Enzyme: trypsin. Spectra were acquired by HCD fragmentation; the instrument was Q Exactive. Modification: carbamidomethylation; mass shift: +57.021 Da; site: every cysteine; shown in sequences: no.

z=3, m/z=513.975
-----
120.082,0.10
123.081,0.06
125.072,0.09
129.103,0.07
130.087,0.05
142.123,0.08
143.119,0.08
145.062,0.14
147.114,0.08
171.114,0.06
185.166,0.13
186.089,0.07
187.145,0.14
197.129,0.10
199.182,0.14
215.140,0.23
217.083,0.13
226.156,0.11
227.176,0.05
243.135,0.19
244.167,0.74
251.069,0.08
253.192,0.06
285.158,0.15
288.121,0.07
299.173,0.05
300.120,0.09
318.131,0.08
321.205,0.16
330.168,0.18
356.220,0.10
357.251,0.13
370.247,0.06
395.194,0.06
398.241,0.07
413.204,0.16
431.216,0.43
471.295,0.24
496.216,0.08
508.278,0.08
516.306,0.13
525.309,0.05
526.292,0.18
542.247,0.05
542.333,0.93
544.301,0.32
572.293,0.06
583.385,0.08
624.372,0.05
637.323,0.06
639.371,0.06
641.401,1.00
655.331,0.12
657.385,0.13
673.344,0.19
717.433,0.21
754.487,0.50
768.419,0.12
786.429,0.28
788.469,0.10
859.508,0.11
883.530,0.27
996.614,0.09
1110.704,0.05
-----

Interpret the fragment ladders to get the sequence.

Precursor m/z = 513.975, charge = 3+, neutral mass = 1538.903 Da.

We read the y series from the C-terminus, starting from water plus a proton (19.018):
y1 147.114: +128.096 = K
y2 244.167: +97.053 = P
y3 357.251: +113.084 = L/I
y4 471.295: +114.044 = N
y5 542.333: +71.038 = A
y6 641.401: +99.068 = V
y7 754.487: +113.086 = L/I
y8 883.530: +129.043 = E
y9 996.614: +113.084 = L/I
Gap from the last y ion to MH+: 543.30 = a gap (residues unknown)

From a start of one proton (1.007), the b ions read from the N-terminal end:
b2 215.140: +214.133 = tentatively L/I + T, order unknown
b4 431.216: +216.076 = tentatively D + T, or E + S, order unknown
b5 544.301: +113.085 = L/I
b6 657.385: +113.084 = L/I
b7 786.429: +129.044 = E

The steps fix [214.133][216.076]LLELVANLPK, where a mass stands for residues that they leave open. L is written for L/I.

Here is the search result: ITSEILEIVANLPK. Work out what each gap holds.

- IT: calculated 214.132, observed 214.133
- SE: calculated 216.075, observed 216.076
Its calculated mass is 1538.892 Da, and the precursor gives 1538.903.

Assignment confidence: 99%
Fragment ions:
| m/z | ion |
|---|---|
| 641.401 | y6 |
| 542.333 | y5 |
| 244.167 | y2 |
| 754.487 | y7 |
| 431.216 | b4 |
| 544.301 | b5 |
| 786.429 | b7 |
| 883.530 | y8 |
| 471.295 | y4 |
| 215.140 | b2 |
| 243.135 | internal EI |
| 526.292 | b5-H2O |
| 330.168 | internal SEI |
| 321.205 | y6++ |
| 413.204 | b4-H2O |
| 285.158 | internal VAN |
| 199.182 | internal IL-CO |
| 187.145 | a2 |
| 516.306 | a5 |
| 357.251 | y3 |
| 217.083 | internal SE |
| 657.385 | b6 |
| 768.419 | b7-H2O |
| 226.156 | y2-H2O |
| 356.220 | internal EIL |
| 197.129 | b2-H2O |
| 996.614 | y9 |
| 300.120 | internal TSE-H2O |
| 147.114 | y1 |
| 143.119 | internal VA-CO |
| 318.131 | internal TSE |
| 398.241 | internal IVAN |
| 186.089 | internal AN |
| 129.103 | y1-H2O |
| 639.371 | b6-H2O |
| 171.114 | internal VA |
| 624.372 | y6-NH3 |
| 299.173 | internal ANL |
| 227.176 | internal IL |
| 525.309 | y5-NH3 |
| 130.087 | y1-NH3 |